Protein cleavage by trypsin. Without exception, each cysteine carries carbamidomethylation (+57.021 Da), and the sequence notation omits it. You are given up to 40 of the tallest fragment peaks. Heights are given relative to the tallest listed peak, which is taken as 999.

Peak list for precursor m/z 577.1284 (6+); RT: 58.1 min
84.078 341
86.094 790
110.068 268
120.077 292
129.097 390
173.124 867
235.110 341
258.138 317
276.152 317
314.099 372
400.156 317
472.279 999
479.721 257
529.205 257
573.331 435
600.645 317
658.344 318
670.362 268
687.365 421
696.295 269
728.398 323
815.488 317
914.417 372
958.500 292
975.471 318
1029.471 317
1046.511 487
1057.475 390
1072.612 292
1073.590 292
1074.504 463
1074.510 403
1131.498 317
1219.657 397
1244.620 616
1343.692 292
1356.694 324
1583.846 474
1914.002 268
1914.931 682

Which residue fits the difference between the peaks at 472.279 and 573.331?
Here the gap is 101.052, a match for threonine (T) with its residue mass of 101.048.

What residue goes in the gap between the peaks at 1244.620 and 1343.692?
gap=99.072; residue=valine (V); residue mass=99.068

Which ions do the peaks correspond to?
y4 472.279 | L/I immonium 86.094 | y16 1914.931 | b11 1244.620 | a9 1046.511 | y13 1583.846 | b9 1074.504 | y5 573.331 | y6 687.365 | y10 1219.657 | b9-NH3 1057.475 | a2 235.110 | y11 1356.694 | y12++ 728.398 | y15+++ 600.645 | y2-H2O 258.138 | y2 276.152 | b3 400.156 | y7 815.488 | y9 1072.612 | b12 1343.692 | b6-H2O 696.295 | y6-NH3 670.362 | b8-NH3++ 479.721 | b4 529.205

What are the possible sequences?
DFHEKGFNVIGVSIDSEQVHFAWKNTPVEK [confident]

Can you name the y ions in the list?
y2, y4, y5, y6, y7, y9, y10, y11, y12, y13, y15 and y16.

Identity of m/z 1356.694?
The ion y11 gives the peak at m/z 1356.694; it corresponds to the last 11 residues (HFAWKNTPVEK), charge 1+.

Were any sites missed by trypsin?
2 left uncut: after K5 and K24.

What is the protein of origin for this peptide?
Alkyl hydroperoxide reductase C (ahpC, P56876, Helicobacter pylori), residues 62 to 91.